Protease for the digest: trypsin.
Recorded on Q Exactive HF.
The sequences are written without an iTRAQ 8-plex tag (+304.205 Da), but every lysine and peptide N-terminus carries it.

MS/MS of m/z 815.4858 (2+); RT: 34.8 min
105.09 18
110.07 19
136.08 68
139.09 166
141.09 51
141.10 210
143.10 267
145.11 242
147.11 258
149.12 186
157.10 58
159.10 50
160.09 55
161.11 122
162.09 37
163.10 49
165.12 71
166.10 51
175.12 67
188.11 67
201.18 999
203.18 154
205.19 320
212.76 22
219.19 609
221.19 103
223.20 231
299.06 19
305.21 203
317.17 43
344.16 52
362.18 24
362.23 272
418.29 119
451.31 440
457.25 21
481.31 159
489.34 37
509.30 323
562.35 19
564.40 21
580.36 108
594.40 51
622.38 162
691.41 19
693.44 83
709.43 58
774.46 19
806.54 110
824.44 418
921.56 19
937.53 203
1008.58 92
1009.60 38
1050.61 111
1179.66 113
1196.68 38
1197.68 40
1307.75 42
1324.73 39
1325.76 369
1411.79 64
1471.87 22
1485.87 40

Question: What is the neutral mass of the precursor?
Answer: In daltons, 1628.957, from (m/z − 1.00728) × 2.

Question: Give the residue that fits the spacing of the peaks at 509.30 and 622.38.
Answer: The interval measures 113.08 and matches leucine or isoleucine (L/I), residue mass 113.08.

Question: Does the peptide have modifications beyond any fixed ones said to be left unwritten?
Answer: No.

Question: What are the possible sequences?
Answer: GFLSDLLEK
Match confidence: 99%
Next best: none

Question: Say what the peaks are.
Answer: 305.21 -> cleaved tag, 362.23 -> b1, 451.31 -> y1, 481.31 -> a2, 509.30 -> b2, 562.35 -> y2-H2O, 580.36 -> y2, 594.40 -> a3, 622.38 -> b3, 691.41 -> b4-H2O, 693.44 -> y3, 709.43 -> b4, 806.54 -> y4, 824.44 -> b5, 921.56 -> y5, 937.53 -> b6, 1008.58 -> y6, 1050.61 -> b7, 1179.66 -> b8

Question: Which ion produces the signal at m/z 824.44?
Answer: For m/z 824.44, the assignment is b5: the first 5 residues (GFLSD), charge 1+.

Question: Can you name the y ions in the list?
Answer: y1, y2, y3, y4, y5 and y6.